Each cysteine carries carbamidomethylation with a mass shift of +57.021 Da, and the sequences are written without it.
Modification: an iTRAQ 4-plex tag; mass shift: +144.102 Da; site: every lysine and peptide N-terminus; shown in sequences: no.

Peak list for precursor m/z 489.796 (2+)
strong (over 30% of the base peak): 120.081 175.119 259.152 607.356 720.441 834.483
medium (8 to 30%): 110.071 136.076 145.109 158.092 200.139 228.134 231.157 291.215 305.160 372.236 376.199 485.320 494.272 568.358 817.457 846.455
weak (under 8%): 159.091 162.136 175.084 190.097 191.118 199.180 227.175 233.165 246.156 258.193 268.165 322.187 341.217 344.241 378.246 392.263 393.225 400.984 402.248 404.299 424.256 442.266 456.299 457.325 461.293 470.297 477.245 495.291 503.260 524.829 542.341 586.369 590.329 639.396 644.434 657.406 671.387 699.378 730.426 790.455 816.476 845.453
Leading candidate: NILTAFR
How sure: confident, 99%
Mods: only the fixed ones; Elemental formula: C42[13C]3H75N12[15N]O11; Intensity explained: 55%; Bond coverage: 6 of 6; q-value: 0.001; Source protein: Endoplasmic reticulum resident protein 29 (Erp29, P57759); Position in protein: 247-253
Fragment assignments:
- y1, 175.119
- b1, 259.152
- imm(F), 120.081
- y5, 607.356
- y6, 720.441
- tag ion, 145.109
- y4, 494.272
- y2-NH3, 305.160
- b2, 372.236
- b4-H2O, 568.358
- y1-NH3, 158.092
- b3, 485.320
- y3-NH3, 376.199
- a1, 231.157
- a2, 344.241
- y4-NH3, 477.245
- y3, 393.225
- b5-H2O, 639.396
- b4, 586.369
- b5, 657.406
- y2, 322.187
- internal IL-CO, 199.180
- a3, 457.325
- y5-NH3, 590.329
- internal IL, 227.175

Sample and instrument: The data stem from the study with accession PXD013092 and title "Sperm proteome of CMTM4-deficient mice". This one is from Mus musculus. Sample conditions: material: sperm; itraq mix: Cmtm4 knockout and wild type. Proteolysis was carried out with trypsin. The instrument used was Q Exactive.